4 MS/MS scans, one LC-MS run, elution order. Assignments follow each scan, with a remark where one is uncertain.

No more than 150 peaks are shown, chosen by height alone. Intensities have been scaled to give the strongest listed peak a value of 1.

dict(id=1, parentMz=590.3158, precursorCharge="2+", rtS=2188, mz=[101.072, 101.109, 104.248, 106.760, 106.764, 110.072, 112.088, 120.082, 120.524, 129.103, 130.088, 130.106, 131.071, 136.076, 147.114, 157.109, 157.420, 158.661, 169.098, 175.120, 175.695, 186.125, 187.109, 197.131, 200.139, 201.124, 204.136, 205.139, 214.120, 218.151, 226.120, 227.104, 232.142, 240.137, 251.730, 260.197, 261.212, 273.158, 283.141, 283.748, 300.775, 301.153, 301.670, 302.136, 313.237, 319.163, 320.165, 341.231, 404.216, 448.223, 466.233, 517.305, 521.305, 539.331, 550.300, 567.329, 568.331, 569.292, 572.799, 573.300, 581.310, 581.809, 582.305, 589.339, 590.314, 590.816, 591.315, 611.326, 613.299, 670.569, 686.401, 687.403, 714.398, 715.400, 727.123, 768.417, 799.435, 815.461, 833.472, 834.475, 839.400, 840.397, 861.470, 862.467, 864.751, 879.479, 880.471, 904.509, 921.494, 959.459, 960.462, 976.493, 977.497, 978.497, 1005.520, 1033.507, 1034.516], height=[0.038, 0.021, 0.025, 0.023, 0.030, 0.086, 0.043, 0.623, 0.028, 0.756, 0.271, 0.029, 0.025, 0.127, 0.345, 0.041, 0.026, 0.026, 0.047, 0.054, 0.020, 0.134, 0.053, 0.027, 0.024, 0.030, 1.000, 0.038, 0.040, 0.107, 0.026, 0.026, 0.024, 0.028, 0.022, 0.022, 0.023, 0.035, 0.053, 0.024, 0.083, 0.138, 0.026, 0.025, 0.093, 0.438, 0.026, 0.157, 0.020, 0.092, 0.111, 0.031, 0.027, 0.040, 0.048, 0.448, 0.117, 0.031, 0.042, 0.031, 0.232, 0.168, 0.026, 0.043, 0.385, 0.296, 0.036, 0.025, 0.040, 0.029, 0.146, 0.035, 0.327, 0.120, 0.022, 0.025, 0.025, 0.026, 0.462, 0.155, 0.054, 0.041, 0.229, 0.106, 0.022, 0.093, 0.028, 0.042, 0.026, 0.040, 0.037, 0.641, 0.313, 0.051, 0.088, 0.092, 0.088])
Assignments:
147.114: y(1)
204.136: y(2)
319.163: y(3)
466.233: y(4)
613.299: y(5)
839.400: y(7)
341.231: b(3)
567.329: b(5)
714.398: b(6)
861.470: b(7)
976.493: b(8)
129.103: y(1)-H2O
130.088: y(1)-NH3
186.125: y(2)-H2O
187.109: y(2)-NH3
301.153: y(3)-H2O
302.136: y(3)-NH3
448.223: y(4)-H2O
1005.520: y(9)-H2O
550.300: b(5)-NH3
313.237: a(3)
539.331: a(5)
686.401: a(6)
833.472: a(7)
581.310: p-H2O++
590.314: p++
227.104: PE internal
101.109: immonium K
112.088: immonium R-NH3
120.082: immonium F
130.106: y(1)-H2O iso1
205.139: y(2) iso1
320.165: y(3) iso1
568.331: b(5) iso1
581.809: p-H2O++ iso1
590.816: p++ iso1
591.315: p++ iso2
687.403: a(6) iso1
715.400: b(6) iso1
834.475: a(7) iso1
840.397: y(7) iso1
862.467: b(7) iso1
977.497: b(8) iso1
978.497: b(8) iso2
Call: RALPEFFN[Deamidated]GK
Estimated confidence: very strong
Competing matches: n/a
Molecular formula: C55H82N14O15

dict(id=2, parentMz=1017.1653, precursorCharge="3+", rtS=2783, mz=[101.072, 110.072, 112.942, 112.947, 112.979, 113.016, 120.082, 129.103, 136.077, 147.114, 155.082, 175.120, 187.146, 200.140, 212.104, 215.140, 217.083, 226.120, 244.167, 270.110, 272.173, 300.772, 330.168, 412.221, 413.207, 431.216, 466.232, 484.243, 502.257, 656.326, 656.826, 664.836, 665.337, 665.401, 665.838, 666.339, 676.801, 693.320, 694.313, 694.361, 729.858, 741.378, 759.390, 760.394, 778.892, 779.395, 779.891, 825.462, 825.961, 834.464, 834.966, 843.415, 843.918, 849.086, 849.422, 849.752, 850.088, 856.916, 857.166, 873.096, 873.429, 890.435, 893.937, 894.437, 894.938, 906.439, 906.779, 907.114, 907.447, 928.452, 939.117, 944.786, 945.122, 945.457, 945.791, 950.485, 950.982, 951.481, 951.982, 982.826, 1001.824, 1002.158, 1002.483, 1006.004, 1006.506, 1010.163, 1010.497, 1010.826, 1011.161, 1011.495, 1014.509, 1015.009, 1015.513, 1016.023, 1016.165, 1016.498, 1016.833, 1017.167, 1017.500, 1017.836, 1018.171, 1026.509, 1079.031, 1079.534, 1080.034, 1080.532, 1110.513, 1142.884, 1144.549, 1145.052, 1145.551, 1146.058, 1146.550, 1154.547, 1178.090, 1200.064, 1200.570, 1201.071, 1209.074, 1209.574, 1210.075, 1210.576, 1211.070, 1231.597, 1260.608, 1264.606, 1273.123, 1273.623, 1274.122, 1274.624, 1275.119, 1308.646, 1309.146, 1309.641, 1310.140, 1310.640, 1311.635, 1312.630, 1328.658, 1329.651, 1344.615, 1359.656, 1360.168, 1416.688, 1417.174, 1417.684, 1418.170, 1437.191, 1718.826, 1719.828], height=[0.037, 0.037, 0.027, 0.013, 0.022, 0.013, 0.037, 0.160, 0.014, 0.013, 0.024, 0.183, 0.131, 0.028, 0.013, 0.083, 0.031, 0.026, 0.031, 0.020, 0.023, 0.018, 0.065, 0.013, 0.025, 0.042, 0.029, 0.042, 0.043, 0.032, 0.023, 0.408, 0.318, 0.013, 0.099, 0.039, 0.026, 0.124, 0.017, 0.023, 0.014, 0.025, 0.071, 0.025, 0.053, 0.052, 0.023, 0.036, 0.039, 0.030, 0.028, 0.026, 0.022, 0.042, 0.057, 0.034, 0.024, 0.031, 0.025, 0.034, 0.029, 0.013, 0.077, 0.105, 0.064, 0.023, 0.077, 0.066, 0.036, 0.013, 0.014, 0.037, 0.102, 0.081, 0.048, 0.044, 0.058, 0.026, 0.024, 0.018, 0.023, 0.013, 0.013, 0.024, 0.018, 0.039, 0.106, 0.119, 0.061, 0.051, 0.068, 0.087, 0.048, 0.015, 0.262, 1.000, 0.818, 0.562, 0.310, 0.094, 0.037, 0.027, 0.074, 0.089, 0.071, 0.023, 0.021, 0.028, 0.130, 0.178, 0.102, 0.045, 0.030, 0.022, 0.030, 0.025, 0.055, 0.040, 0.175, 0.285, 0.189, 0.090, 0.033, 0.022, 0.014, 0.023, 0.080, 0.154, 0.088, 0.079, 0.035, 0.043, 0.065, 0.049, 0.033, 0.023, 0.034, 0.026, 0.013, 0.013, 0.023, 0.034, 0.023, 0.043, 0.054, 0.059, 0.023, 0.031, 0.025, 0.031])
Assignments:
175.120: y(1)
693.320: y(6)
1231.597: y(11)
1328.658: y(12)
664.836: y(12)++
778.892: y(14)++
843.415: y(15)++
893.937: y(16)++
950.485: y(17)++
1014.509: y(18)++
1079.031: y(19)++
1144.549: y(20)++
1209.074: y(21)++
1273.123: y(22)++
1308.646: y(23)++
906.439: y(24)+++
1416.688: y(25)++
944.786: y(25)+++
215.140: b(2)
330.168: b(3)
431.216: b(4)
502.257: b(5)
759.390: b(7)
890.435: b(8)
1260.608: b(11)
1718.826: b(15)
1264.606: b(23)++
1311.635: y(12)-NH3
656.326: y(12)-NH3++
1006.004: y(18)-NH3++
1200.064: y(21)-H2O++
1200.570: y(21)-NH3++
413.207: b(4)-H2O
484.243: b(5)-H2O
741.378: b(7)-H2O
187.146: a(2)
1010.163: p-H2O+++
1010.497: p-NH3+++
1016.165: p+++
155.082: PG internal
200.140: AK internal
217.083: DT internal
101.072: immonium Q
656.826: y(12)-NH3++ iso1
665.337: y(12)++ iso1
665.838: y(12)++ iso2
666.339: y(12)++ iso3
760.394: b(7) iso1
779.395: y(14)++ iso1
779.891: y(14)++ iso2
843.918: y(15)++ iso1
894.437: y(16)++ iso1
894.938: y(16)++ iso2
906.779: y(24)+++ iso1
907.114: y(24)+++ iso2
907.447: y(24)+++ iso3
945.122: y(25)+++ iso1
945.457: y(25)+++ iso2
945.791: y(25)+++ iso3
950.982: y(17)++ iso1
951.481: y(17)++ iso2
951.982: y(17)++ iso3
1006.506: y(18)-NH3++ iso1
1010.826: p-NH3+++ iso1
1011.161: p-NH3+++ iso2
1011.495: p-NH3+++ iso3
1015.009: y(18)++ iso1
1015.513: y(18)++ iso2
1016.023: y(18)++ iso3
1016.498: p+++ iso1
1016.833: p+++ iso2
1017.167: p+++ iso3
1079.534: y(19)++ iso1
1080.034: y(19)++ iso2
1080.532: y(19)++ iso3
1145.052: y(20)++ iso1
1145.551: y(20)++ iso2
1146.058: y(20)++ iso3
1201.071: y(21)-NH3++ iso1
1209.574: y(21)++ iso1
1210.075: y(21)++ iso2
1210.576: y(21)++ iso3
1273.623: y(22)++ iso1
1274.122: y(22)++ iso2
1274.624: y(22)++ iso3
1309.146: y(23)++ iso1
1309.641: y(23)++ iso2
1310.140: y(23)++ iso3
1312.630: y(12)-NH3 iso1
1329.651: y(12) iso1
1719.828: b(15) iso1
Call: TLDTAKEMEQITEVEPPGRLDSSTQDR picked at isotope +3
Estimated confidence: very strong
Competing matches: n/a
Molecular formula: C125H208N36O50S

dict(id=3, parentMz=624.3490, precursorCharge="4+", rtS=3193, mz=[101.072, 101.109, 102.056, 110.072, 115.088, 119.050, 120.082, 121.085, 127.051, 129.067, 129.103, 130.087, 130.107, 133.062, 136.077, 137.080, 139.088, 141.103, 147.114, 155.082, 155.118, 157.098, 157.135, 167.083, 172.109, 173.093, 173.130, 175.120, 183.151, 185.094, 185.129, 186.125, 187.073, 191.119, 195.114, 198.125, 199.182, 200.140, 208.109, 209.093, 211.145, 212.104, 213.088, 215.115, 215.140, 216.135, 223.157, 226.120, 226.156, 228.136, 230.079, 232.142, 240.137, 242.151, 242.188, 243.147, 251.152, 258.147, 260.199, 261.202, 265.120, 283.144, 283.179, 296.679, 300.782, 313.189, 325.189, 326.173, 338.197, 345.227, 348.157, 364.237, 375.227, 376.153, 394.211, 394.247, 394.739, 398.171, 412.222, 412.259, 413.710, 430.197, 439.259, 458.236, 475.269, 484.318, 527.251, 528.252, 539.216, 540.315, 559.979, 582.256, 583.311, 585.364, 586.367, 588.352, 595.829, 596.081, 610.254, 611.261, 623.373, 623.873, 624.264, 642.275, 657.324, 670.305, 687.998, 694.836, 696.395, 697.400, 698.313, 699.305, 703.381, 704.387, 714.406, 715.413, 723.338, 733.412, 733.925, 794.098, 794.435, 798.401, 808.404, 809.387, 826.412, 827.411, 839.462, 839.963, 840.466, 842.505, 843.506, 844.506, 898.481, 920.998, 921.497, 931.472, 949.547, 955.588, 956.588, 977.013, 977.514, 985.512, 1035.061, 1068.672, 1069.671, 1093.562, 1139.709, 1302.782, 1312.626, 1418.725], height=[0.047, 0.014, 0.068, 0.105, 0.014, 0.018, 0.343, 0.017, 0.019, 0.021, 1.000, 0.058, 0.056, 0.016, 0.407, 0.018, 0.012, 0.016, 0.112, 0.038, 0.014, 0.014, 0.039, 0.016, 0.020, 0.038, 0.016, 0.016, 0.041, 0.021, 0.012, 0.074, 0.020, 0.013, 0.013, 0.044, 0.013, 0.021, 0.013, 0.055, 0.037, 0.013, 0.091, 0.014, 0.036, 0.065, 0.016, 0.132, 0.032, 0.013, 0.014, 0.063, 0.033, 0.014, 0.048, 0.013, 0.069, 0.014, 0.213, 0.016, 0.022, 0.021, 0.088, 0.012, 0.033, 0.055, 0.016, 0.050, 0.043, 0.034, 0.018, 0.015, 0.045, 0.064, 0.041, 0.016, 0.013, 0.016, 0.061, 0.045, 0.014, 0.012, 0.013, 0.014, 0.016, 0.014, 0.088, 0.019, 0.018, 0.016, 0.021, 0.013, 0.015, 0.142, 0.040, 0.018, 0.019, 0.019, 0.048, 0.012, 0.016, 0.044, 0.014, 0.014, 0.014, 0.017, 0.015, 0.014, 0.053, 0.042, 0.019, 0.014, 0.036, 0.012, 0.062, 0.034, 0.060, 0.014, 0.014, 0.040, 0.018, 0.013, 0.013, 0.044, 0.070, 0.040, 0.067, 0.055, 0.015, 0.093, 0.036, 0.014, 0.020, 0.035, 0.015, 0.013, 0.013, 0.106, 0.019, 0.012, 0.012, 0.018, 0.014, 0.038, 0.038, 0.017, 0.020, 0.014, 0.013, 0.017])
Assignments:
147.114: y(1)
260.199: y(2)
375.227: y(3)
585.364: y(5)
714.406: y(6)
842.505: y(7)
955.588: y(8)
1068.672: y(9)
1139.709: y(10)
1302.782: y(11)
839.462: y(14)++
559.979: y(14)+++
920.998: y(15)++
794.098: y(20)+++
595.829: y(20)++++
211.145: b(2)
129.103: y(1)-H2O
130.087: y(1)-NH3
242.188: y(2)-H2O
696.395: y(6)-H2O
183.151: a(2)
313.189: PSK internal
326.173: PID internal
376.153: YPD internal
398.171: YYA internal
412.259: PSKV internal
439.259: PIDL internal
484.318: IIKE internal
539.216: YPDY internal
540.315: PSKVQ internal
610.254: PDYYA internal
703.381: PSKVQY internal
723.338: PDYYAI internal
101.072: immonium Q
101.109: immonium K
102.056: immonium E
136.077: immonium Y
130.107: y(1)-H2O iso1
137.080: immonium Y iso1
261.202: y(2) iso1
586.367: y(5) iso1
596.081: y(20)++++ iso1
611.261: PDYYA internal iso1
697.400: y(6)-H2O iso1
704.387: PSKVQY internal iso1
715.413: y(6) iso1
794.435: y(20)+++ iso1
839.963: y(14)++ iso1
840.466: y(14)++ iso2
843.506: y(7) iso1
844.506: y(7) iso2
921.497: y(15)++ iso1
956.588: y(8) iso1
1069.671: y(9) iso1
Call: LPSKVQYPDYYAIIKEPIDLK picked at isotope +1
Estimated confidence: weak
Competing matches: LPSKVQ[Deamidated]YPDYYAIIKEPIDLK, very weak

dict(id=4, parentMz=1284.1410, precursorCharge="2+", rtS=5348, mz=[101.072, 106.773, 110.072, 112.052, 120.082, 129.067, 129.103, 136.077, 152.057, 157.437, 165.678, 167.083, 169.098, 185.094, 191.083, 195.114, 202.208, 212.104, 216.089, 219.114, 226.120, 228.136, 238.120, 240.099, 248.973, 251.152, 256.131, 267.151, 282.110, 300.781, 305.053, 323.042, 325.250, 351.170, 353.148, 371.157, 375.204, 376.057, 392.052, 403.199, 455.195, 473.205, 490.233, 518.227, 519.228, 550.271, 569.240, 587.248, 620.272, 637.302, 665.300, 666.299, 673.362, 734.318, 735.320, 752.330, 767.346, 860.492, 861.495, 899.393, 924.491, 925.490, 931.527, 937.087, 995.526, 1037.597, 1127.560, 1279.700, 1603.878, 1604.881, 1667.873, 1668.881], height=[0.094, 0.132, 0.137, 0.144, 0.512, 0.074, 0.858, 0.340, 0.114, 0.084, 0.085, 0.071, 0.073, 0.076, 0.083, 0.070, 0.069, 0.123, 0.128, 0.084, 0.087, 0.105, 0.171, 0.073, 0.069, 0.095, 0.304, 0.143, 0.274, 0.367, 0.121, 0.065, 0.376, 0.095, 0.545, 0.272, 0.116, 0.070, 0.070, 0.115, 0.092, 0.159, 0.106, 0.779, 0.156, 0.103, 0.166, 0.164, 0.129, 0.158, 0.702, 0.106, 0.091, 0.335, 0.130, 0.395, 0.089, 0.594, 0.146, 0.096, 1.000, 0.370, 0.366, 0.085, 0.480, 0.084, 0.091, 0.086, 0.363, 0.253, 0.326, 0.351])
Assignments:
924.491: y(8)
995.526: y(9)
1667.873: y(15)
371.157: b(4)
518.227: b(5)
665.300: b(6)
752.330: b(7)
899.393: b(8)
129.103: y(1)-H2O
860.492: y(8)-CH4SO
931.527: y(9)-CH4SO
1603.878: y(15)-CH4SO
282.110: b(3)-H2O
353.148: b(4)-H2O
734.318: b(7)-H2O
185.094: a(2)
490.233: a(5)
637.302: a(6)
169.098: AP internal
219.114: AF internal
226.120: APG internal
238.120: PSA-H2O internal
256.131: PSA internal
403.199: PSAF internal
550.271: PSAFF internal
673.362: PVTDFI internal
120.082: immonium F
136.077: immonium Y
519.228: b(5) iso1
666.299: b(6) iso1
735.320: b(7)-H2O iso1
861.495: y(8)-CH4SO iso1
925.490: y(8) iso1
1604.881: y(15)-CH4SO iso1
1668.881: y(15) iso1
Call: DPSAFFSFPVTDFIAPGYSM[Oxidation]IIK picked at isotope +1
Estimated confidence: strong
Competing matches: n/a
Molecular formula: C123H176N24O34S

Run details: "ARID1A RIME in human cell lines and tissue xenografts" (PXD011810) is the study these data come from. Derived from Homo sapiens. The sample: treatment: BRG1 immunoprecipitation; extract: chromatin-bound proteins (RIME); method: Q Exactive HF, data-dependent MS2, label-free. Proteins were proteolysed with trypsin. Fragmentation technique: HCD.